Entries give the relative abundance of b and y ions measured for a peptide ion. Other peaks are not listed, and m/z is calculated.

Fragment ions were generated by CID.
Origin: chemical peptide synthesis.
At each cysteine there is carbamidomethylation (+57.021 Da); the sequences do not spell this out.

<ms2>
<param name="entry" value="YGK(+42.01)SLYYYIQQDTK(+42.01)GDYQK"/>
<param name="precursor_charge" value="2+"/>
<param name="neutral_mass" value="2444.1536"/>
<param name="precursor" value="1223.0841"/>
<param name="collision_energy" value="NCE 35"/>
<mzs>391.1976 438.2347 478.2296 553.2617 591.3137 610.2831 754.3770 764.8676 780.3887 881.4363 917.4404 918.4462 927.9308 996.4633 1027.9889 1080.5037 1113.0416 1124.5219 1141.5524 1150.0314 1193.5878 1252.5804 1321.6464 1365.6644 1449.7048 1528.7278 1564.7318 1665.7795 1691.7911 1835.8850 1854.8545 1892.9065 1967.9385</mzs>
<intensities>8 10 2 4 7 29 13 1 16 33 16 4 1 48 1 18 3 38 3 1 36 60 18 75 17 100 15 7 80 15 44 4 9</intensities>
<label>"b3" "y3" "b4" "y4" "b5" "y5" "b6" "y12²⁺" "y6" "y7" "b7" "b14²⁺" "y14²⁺" "y8" "y16²⁺" "b8" "y17²⁺" "y9" "y18²⁺" "b18²⁺" "b9" "y10" "b10" "y11" "b11" "y12" "b12" "b13" "y13" "b14" "y14" "b15" "y15"</label>
</ms2>

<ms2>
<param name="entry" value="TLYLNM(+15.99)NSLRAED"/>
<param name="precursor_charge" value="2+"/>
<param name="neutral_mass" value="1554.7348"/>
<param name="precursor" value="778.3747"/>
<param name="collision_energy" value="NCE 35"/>
<mzs>263.0874 334.1245 378.2024 490.2256 491.2864 589.7772 603.3097 605.3293 611.8161 647.3347 671.3088 690.3417 711.8559 752.3647 804.3846 866.4077 951.4200 953.4397 1065.4629 1066.5238 1178.5470 1222.6249 1293.6620 1341.6104</mzs>
<intensities>1 4 7 19 7 3 11 18 14 21 29 6 100 4 6 2 5 3 15 16 9 15 8 5</intensities>
<label>"y2" "y3" "b3" "y4" "b4" "y10²⁺" "y5" "b5" "b10²⁺" "b11²⁺" "y11²⁺" "y6" "b12²⁺" "b6" "y7" "b7" "y8" "b8" "y9" "b9" "y10" "b10" "b11" "y11"</label>
</ms2>

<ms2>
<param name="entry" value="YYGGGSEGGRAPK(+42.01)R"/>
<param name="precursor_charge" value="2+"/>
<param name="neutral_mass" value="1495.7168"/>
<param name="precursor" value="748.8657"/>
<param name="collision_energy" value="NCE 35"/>
<mzs>327.1339 345.2245 384.1554 392.2328 441.1768 442.2773 456.7541 498.1983 500.2701 513.3143 528.7809 557.2916 576.7571 585.8024 661.8098 667.3340 669.4155 714.2729 726.4370 771.2944 783.4584 912.5010 984.4170 999.5330 1055.4541 1056.5544 1113.5759 1152.5068 1170.5974 1322.6124</mzs>
<intensities>19 7 8 96 5 80 8 9 7 100 12 17 5 57 4 30 8 13 18 1 55 2 75 3 46 16 2 5 8 78</intensities>
<label>"b2" "y2" "b3" "y7²⁺" "b4" "y3" "y8²⁺" "b5" "y9²⁺" "y4" "y10²⁺" "y11²⁺" "b12²⁺" "y12²⁺" "b13²⁺" "y13²⁺" "y5" "b7" "y6" "b8" "y7" "y8" "b10" "y9" "b11" "y10" "y11" "b12" "y12" "b13"</label>
</ms2>

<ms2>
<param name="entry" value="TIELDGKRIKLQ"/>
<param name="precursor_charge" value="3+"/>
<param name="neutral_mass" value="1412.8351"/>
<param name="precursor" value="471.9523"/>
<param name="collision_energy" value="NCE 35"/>
<mzs>147.0764 260.1605 388.2554 457.2657 501.3395 513.8007 535.8376 577.8482 600.3589 629.3141 634.3903</mzs>
<intensities>17 12 37 46 58 17 17 33 25 54 100</intensities>
<label>"y1" "y2" "y3" "b4" "y4" "b9²⁺" "y9²⁺" "b10²⁺" "y10²⁺" "b6" "b11²⁺"</label>
</ms2>

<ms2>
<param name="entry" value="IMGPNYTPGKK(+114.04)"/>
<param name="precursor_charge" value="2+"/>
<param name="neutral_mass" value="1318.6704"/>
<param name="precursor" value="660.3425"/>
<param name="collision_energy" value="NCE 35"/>
<mzs>245.1318 302.1533 389.2507 404.2216 446.2722 461.2431 509.7694 513.2490 530.2682 538.2802 543.3250 603.8004 644.3726 676.3123 777.3600 807.4359 921.4789 1018.5316 1075.5531</mzs>
<intensities>3 2 1 3 3 1 19 2 11 100 55 30 25 4 8 9 3 6 23</intensities>
<label>"b2" "b3" "y2" "y6²⁺" "y3" "y7²⁺" "y8²⁺" "b5" "b10²⁺" "y9²⁺" "y4" "y10²⁺" "y5" "b6" "b7" "y6" "y7" "y8" "y9"</label>
</ms2>

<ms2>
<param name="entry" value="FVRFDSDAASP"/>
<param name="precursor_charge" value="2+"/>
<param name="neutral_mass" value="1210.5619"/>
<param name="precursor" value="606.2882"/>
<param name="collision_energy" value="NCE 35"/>
<mzs>203.1026 247.1441 345.1768 403.2452 460.2038 469.7220 483.2198 505.2405 532.7540 547.2358 548.7565 550.3137 662.2628 665.3406 809.3312 867.3995 938.4366 965.4323 1009.4738 1064.5007 1096.5059</mzs>
<intensities>13 3 2 5 5 22 2 8 9 6 100 6 2 3 3 2 3 3 33 2 87</intensities>
<label>"y2" "b2" "y4" "b3" "y5" "b8²⁺" "y9²⁺" "b9²⁺" "y10²⁺" "y6" "b10²⁺" "b4" "y7" "b5" "y8" "b7" "b8" "y9" "b9" "y10" "b10"</label>
</ms2>

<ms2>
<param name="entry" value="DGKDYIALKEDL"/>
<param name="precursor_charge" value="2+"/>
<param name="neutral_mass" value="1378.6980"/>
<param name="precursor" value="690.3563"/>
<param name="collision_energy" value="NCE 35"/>
<mzs>247.1288 301.1506 376.1714 401.2395 416.1776 502.7742 504.2664 540.2846 567.2955 579.2409 604.3321 617.3505 624.8090 632.8428 692.3250 763.3621 801.4716 876.4462 964.5350 1004.5411 1079.5619 1133.5837 1248.6107</mzs>
<intensities>1 6 4 1 22 3 57 14 45 20 18 29 81 100 1 22 25 56 31 20 30 3 2</intensities>
<label>"y2" "b3" "y3" "y7²⁺" "b4" "b9²⁺" "y4" "y9²⁺" "b10²⁺" "b5" "y10²⁺" "y5" "b11²⁺" "y11²⁺" "b6" "b7" "y7" "b8" "y8" "b9" "y9" "b10" "b11"</label>
</ms2>

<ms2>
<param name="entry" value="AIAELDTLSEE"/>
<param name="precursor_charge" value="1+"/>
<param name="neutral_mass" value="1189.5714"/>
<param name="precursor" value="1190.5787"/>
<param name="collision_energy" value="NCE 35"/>
<mzs>385.2082 498.2922 578.2668 613.3192 693.2938 714.3668 806.3778 827.4509 914.4829 935.4204 1006.4575 1043.5255 1119.5416</mzs>
<intensities>2 6 4 9 5 43 5 100 35 4 10 33 2</intensities>
<label>"b4" "b5" "y5" "b6" "y6" "b7" "y7" "b8" "b9" "y8" "y9" "b10" "y10"</label>
</ms2>

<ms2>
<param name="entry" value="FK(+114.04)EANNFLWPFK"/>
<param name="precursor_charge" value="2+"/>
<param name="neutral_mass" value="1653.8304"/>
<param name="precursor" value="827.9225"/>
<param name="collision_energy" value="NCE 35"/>
<mzs>294.1812 390.2136 391.2340 519.2562 568.7980 577.3133 590.2933 633.3193 681.3355 690.3973 704.3362 754.3882 837.4658 951.5087 965.4476 1065.5516 1078.5316 1136.5887 1264.6110 1265.6313 1361.6637 1508.7321</mzs>
<intensities>4 15 88 19 1 47 9 1 2 14 6 9 6 8 7 15 31 18 82 100 2 3</intensities>
<label>"y2" "b2" "y3" "b3" "y9²⁺" "y4" "b4" "y10²⁺" "b10²⁺" "y5" "b5" "y11²⁺" "y6" "y7" "b7" "y8" "b8" "y9" "b9" "y10" "b10" "b11"</label>
</ms2>